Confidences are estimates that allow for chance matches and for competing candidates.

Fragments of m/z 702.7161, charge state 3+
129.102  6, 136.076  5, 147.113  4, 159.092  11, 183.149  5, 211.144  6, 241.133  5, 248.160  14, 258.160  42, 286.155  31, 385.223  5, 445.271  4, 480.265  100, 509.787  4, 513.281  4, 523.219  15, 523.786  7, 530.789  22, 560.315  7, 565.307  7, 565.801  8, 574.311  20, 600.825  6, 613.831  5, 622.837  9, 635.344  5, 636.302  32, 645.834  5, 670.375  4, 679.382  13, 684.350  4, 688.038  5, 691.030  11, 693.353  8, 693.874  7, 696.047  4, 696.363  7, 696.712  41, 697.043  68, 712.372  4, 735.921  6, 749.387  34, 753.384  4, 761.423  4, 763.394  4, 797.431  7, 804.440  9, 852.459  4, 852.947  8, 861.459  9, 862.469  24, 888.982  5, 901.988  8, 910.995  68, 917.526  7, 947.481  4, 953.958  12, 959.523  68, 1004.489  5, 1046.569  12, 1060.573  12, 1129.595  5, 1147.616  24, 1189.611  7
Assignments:
- 147.113: y1
- 248.160: y2
- 523.219: y4
- 636.302: y5
- 749.387: y6
- 862.469: y7
- 959.523: y8
- 480.265: y8^2
- 1060.573: y9
- 530.789: y9^2
- 1189.611: y10
- 797.431: y13^2
- 861.459: y14^2
- 910.995: y15^2
- 286.155: b2
- 385.223: b3
- 513.281: b4
- 804.440: b6
- 917.526: b7
- 1046.569: b8
- 523.786: b8^2
- 1147.616: b9
- 574.311: b9^2
- 622.837: b10^2
- 679.382: b11^2
- 735.921: b12^2
- 129.102: y1-H2O
- 852.459: y14-H2O^2
- 852.947: y14-NH3^2
- 901.988: y15-H2O^2
- 1129.595: b9-H2O
- 565.307: b9-H2O^2
- 565.801: b9-NH3^2
- 613.831: b10-H2O^2
- 670.375: b11-H2O^2
- 258.160: a2
- 696.712: precursor-H2O^3
- 697.043: precursor-NH3^3
- 183.149: PL-CO internal
- 211.144: PL internal
- 712.372: PLLIC(+57.02)D internal
- 136.076: imm Y
- 159.092: imm W
Proposed peptides:
1) WVVQKYIETPLLIC(+57.02)DTK	99%
Formula: C98H156N22O27S; Theoretical neutral mass: 2105.1231 Da; Precursor neutral mass: 2105.126 Da

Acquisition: Sample details: run type: standard. For these spectra the fragmentation method was HCD. Source: synthetic peptides.